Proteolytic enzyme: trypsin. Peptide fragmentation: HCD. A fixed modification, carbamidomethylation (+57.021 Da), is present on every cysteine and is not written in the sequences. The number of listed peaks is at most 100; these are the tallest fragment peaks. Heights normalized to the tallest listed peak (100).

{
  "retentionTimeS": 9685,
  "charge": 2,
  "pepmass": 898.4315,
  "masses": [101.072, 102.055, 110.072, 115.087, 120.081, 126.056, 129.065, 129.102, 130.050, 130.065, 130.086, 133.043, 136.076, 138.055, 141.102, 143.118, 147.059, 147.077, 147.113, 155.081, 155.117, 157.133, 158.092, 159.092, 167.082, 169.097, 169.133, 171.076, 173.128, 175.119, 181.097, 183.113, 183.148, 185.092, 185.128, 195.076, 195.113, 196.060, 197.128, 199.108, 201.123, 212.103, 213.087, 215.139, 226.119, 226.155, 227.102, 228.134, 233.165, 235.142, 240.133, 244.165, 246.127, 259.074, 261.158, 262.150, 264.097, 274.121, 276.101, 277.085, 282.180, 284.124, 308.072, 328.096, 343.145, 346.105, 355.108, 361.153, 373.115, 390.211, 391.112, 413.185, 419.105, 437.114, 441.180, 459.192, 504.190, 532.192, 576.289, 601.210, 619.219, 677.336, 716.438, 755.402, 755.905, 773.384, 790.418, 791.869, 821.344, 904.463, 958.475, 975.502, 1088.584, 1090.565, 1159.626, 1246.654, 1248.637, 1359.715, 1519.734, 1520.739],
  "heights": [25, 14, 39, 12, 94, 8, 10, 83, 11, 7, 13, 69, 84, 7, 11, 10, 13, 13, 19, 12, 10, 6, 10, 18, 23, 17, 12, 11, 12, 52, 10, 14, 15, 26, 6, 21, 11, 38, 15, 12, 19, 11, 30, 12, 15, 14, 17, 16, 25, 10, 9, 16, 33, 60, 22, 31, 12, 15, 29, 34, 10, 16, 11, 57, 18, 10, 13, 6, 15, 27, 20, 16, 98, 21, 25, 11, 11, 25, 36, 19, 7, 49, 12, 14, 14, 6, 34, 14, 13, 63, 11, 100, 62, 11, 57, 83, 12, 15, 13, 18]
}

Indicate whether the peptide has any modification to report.
Yes. Modification list: oxidation on M2.

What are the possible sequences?
1. EM(ox)CLSALANLTWQSR - confident, 99%

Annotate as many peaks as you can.
immonium Q (101.072) | a1 (102.055) | immonium C(cam) (133.043) | y1-NH3 (158.092) | immonium W (159.092) | y1 (175.119) | b2-CH4SO (213.087) | b2-H2O (259.074) | y2 (262.150) | b2 (277.085) | CLS-H2O internal (343.145) | CLS internal (361.153) | b3-CH4SO (373.115) | y3 (390.211) | b3-H2O (419.105) | b3 (437.114) | b4-H2O (532.192) | y4 (576.289) | b5-H2O (619.219) | y5 (677.336) | y6-NH3 (773.384) | y6 (790.418) | b7 (821.344) | y7 (904.463) | y8-NH3 (958.475) | y8 (975.502) | y9 (1088.584) | y10 (1159.626) | y11 (1246.654)

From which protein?
Set1/Ash2 histone methyltransferase complex subunit ASH2 (ASH2L, Q9UBL3), residues 167 to 181.

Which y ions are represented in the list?
y1, y2, y3, y4, y5, y6, y7, y8, y9, y10 and y11.

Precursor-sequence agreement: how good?
Calculation gives m/z 898.4269, hence an error of +5.1 ppm.